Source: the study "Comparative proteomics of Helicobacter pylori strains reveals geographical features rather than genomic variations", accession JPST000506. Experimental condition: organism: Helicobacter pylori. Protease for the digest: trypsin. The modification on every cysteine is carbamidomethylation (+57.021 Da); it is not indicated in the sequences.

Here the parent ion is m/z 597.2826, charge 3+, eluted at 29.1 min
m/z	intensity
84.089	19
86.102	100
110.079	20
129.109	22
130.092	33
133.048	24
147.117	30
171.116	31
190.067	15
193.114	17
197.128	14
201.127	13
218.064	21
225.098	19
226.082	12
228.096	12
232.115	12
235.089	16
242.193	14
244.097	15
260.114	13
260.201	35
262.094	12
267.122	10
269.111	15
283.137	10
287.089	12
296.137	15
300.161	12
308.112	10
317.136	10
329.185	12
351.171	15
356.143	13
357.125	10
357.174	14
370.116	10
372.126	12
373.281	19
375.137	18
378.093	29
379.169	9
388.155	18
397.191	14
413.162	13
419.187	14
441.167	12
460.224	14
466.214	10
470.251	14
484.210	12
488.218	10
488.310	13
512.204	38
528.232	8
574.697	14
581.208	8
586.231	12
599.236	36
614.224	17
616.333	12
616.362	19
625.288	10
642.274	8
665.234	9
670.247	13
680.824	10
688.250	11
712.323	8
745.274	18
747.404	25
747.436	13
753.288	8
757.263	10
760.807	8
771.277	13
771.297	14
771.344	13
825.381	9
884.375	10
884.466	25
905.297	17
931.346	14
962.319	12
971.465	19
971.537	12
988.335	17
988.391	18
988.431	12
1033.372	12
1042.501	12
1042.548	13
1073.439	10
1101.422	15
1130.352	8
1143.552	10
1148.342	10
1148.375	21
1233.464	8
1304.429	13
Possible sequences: {"IGVCGCTASHMGADILK": "99%"}
Monoisotopic mass: 1788.8321 Da | Intensity explained: 17% | Backbone bonds with an ion: 13 of 16 | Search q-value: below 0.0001 | From protein: tRNA-2-methylthio-N(6)-dimethylallyladenosine synthase (miaB, P56131) | Protein positions: 73-89 | Species: Helicobacter pylori | Precursor neutral mass: 1788.826 Da
Ions assigned: y2 = 260.201, b2 = 171.116, y1 = 147.117, y7 = 747.404, y8 = 884.466, y3 = 373.281, y6 = 616.362, y9 = 971.465, a3 = 242.193, y10 = 1042.548, y4 = 488.310, y11 = 1143.552, y13^2 = 680.824, y14^2 = 760.807